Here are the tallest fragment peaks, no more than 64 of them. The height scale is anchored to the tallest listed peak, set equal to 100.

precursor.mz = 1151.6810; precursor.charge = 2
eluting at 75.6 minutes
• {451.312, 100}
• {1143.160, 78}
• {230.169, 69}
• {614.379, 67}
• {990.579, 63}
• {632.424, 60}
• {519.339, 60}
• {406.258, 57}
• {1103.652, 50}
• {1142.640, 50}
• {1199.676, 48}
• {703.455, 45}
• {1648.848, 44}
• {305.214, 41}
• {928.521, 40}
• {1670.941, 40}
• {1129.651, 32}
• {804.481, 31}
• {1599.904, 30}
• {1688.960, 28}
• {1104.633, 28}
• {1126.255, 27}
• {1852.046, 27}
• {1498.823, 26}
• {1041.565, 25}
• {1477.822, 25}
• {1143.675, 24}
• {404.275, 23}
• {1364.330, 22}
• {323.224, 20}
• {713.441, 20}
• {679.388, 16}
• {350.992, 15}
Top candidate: [+304.2071]-TILATGELGTLTNVYK[+304.2071]
Assignment confidence: 90%
Modified residues: a TMTpro tag on the N-terminus and a TMTpro tag on K16 | Calculated mass: 2301.3441 Da | Precursor mass error: +1.5 ppm | Share of listed intensity explained: 70% | Backbone bonds with an ion: 12 of 15 | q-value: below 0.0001 | Protein match: Deoxyribose-phosphate aldolase (DERA, Q9Y315) | Organism: Homo sapiens
Interpreted peaks:
• {451.312, 100} [y1]
• {1143.160, 78} [precursor-NH3++]
• {230.169, 69} [?]
• {614.379, 67} [y2]
• {990.579, 63} [b7]
• {632.424, 60} [b3]
• {519.339, 60} [b2]
• {406.258, 57} [b1]
• {1103.652, 50} [b8]
• {1142.640, 50} [y7]
• {1199.676, 48} [y8]
• {703.455, 45} [b4]
• {1648.848, 44} [?]
• {305.214, 41} [whole tag]
• {928.521, 40} [y5]
• {1670.941, 40} [y13]
• {1129.651, 32} [?]
• {804.481, 31} [?]
• {1599.904, 30} [y12]
• {1688.960, 28} [b14]
• {1104.633, 28} [?]
• {1126.255, 27} [?]
• {1852.046, 27} [b15]
• {1498.823, 26} [y11]
• {1041.565, 25} [?]
• {1477.822, 25} [?]
• {1143.675, 24} [?]
• {404.275, 23} [?]
• {1364.330, 22} [?]
• {323.224, 20} [?]
• {713.441, 20} [y3]
• {679.388, 16} [?]
• {350.992, 15} [?]

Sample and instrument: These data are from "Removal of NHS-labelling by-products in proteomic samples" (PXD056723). The study covers Homo sapiens and Bos taurus. Recorded for this sample: strain: Expi293; material: cell line tryptic peptides; treatment: Tris quench. Peptides were produced with trypsin as the protease. MS/MS on Orbitrap Ascend, fragmentation by HCD.